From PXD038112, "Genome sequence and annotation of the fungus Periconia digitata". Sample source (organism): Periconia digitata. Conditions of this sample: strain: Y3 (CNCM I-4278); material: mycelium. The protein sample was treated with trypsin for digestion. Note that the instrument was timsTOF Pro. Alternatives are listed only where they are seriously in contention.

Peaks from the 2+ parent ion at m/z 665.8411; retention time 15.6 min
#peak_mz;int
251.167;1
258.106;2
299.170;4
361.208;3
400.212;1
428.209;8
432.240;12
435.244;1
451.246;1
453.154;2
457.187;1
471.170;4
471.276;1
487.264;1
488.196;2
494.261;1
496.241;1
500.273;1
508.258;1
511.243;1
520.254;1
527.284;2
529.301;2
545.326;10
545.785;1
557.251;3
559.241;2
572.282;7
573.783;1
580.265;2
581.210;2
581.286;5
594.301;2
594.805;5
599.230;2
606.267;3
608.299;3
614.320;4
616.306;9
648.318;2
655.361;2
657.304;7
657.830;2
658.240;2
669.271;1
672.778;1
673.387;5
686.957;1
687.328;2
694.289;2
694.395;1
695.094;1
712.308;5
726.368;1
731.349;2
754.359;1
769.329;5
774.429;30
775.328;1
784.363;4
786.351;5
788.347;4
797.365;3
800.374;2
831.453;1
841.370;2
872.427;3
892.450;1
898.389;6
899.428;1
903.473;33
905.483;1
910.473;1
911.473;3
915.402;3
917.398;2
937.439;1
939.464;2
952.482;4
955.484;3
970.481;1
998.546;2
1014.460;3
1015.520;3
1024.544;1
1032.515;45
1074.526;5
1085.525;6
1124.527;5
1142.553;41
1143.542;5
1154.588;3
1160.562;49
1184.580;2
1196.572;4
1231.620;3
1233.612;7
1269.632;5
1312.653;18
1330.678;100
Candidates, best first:
1. VAQEETQLADVK, 99%
Modifications: none | Molecular formula: C56H95N15O22 | Calculated monoisotopic mass: 1329.6776 Da | Share of listed intensity explained: 68% | Bond coverage: 11 of 11 | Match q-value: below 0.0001 | Residues whose order the peaks leave open: none
Peaks accounted for: 1330.678 parent | 1160.562 y10 | 1032.515 y9 | 1142.553 y10-H2O | 903.473 y8 | 774.429 y7 | 432.240 y4 | 545.326 y5 | 616.306 y11(2+) | 428.209 b4 | 572.282 y10-NH3(2+) | 1085.525 b10 | 1143.542 y10-NH3 | 673.387 y6 | 786.351 b7 | 769.329 b7-NH3 | 299.170 b3 | 952.482 b9-H2O | 557.251 b5 | 361.208 y3 | 1231.620 y11 | 488.196 internal QEET | 1184.580 b11 | 258.106 internal QE | 655.361 y6-H2O | 508.258 y9-NH3(2+) | 899.428 b8 | 970.481 b9